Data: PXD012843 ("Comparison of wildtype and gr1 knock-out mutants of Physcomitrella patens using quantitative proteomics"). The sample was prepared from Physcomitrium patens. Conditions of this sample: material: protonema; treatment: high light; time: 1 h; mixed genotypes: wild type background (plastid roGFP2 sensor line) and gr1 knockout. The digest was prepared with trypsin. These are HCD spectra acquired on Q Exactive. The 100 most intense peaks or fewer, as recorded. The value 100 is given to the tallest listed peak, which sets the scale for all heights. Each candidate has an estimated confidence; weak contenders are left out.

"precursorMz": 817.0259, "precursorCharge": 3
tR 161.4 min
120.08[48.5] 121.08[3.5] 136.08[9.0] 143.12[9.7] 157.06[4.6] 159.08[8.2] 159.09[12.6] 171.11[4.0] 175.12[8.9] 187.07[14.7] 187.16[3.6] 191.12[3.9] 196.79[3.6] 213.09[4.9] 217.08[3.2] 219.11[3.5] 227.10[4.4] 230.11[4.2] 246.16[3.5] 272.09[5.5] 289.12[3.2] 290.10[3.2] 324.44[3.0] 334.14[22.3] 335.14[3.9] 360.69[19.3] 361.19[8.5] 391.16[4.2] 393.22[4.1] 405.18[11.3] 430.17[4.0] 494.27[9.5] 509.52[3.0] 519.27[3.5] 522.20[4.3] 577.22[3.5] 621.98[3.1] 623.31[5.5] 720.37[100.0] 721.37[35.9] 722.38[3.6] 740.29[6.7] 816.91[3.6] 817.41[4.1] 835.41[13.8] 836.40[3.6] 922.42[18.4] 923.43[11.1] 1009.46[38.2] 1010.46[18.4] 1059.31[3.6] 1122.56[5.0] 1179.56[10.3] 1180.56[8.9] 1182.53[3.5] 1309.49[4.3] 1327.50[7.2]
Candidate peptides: {"GEFAGDYGWDTAGLSSDPETFAR": "99%"}
Modifications: none | Theoretical neutral mass: 2448.0506 Da | Matched intensity: 90% | Bond coverage: 16 of 22 | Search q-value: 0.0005
Identified fragments: [(175.12, "y1+"), (246.16, "y2+"), (393.22, "y3+"), (494.27, "y4+"), (623.31, "y5+"), (720.37, "y6+"), (360.69, "y6++"), (835.41, "y7+"), (922.42, "y8+"), (1009.46, "y9+"), (1122.56, "y10+"), (1179.56, "y11+"), (187.07, "b2+"), (334.14, "b3+"), (405.18, "b4+"), (577.22, "b6+"), (740.29, "b7+"), (1327.50, "b13+"), (159.08, "a2+"), (143.12, "internal GL-CO"), (171.11, "internal GL"), (191.12, "internal FA-CO"), (213.09, "internal DP"), (217.08, "internal DT"), (219.11, "internal FA"), (227.10, "internal PE"), (230.11, "internal TAG"), (272.09, "internal SSD-H2O"), (290.10, "internal SSD"), (391.16, "internal FAGD"), (522.20, "internal DYGW"), (120.08, "imm(F)"), (136.08, "imm(Y)"), (159.09, "imm(W)"), (335.14, "b3+ M+1"), (361.19, "y6++ M+1"), (721.37, "y6+ M+1"), (722.38, "y6+ M+2"), (923.43, "y8+ M+1"), (1010.46, "y9+ M+1"), (1180.56, "y11+ M+1")]